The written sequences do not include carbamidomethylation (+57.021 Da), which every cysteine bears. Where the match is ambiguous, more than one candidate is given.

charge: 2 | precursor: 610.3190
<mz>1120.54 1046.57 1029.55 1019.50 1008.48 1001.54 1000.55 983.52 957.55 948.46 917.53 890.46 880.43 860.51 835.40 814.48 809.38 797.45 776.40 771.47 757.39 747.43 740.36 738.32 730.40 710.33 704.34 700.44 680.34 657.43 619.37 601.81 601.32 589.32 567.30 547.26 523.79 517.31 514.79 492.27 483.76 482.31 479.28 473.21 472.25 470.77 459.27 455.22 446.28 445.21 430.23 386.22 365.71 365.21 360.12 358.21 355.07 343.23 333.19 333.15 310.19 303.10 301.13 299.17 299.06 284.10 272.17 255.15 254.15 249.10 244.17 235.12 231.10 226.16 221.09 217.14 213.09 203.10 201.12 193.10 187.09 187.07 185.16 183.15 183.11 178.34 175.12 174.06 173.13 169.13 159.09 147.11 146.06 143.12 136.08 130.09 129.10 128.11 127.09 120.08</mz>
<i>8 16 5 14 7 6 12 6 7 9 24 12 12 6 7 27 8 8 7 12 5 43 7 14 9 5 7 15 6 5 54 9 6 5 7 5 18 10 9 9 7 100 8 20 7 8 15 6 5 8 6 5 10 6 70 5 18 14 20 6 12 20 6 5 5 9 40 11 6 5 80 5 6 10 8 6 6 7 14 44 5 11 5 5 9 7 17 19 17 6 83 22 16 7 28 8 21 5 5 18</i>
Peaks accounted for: 175.12 -> y1 | 272.17 -> y2 | 482.31 -> y4 | 619.37 -> y5 | 310.19 -> y5^2 | 747.43 -> y6 | 860.51 -> y7 | 917.53 -> y8 | 459.27 -> y8^2 | 1046.57 -> y9 | 523.79 -> y9^2 | 174.06 -> b1 | 303.10 -> b2 | 360.12 -> b3 | 473.21 -> b4 | 738.32 -> b6 | 948.46 -> b8 | 255.15 -> y2-NH3 | 730.40 -> y6-NH3 | 365.71 -> y6-NH3^2 | 1029.55 -> y9-NH3 | 514.79 -> y9-H2O^2 | 146.06 -> a1 | 445.21 -> a4 | 710.33 -> a6 | 601.32 -> precursor-H2O^2 | 601.81 -> precursor-NH3^2 | 187.07 -> EG internal | 235.12 -> HP internal | 299.17 -> GIQ internal
Leading candidate: (ac)-MEGIQHPIPR
Probability: 99%
Elemental formula: C53H86N16O15S; Monoisotopic mass: 1218.6179 Da; Explained intensity: 42%; Bond coverage: 8 of 9; Residues whose order the peaks leave open: P7-I8

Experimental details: Sample source (organism): Arabidopsis thaliana. Total protein from 11-day-old whole seedlings, chloroform-methanol precipitation, urea lysis, DTT/iodoacetamide, overnight tryptic digestion, C18 desalting; label-free LC-MS/MS on an Orbitrap Fusion Lumos. Recorded for this sample: material: whole seedlings; time: 11 days old. Proteolytic enzyme: trypsin. Instrument used: Orbitrap Fusion Lumos. Fragmentation used: HCD.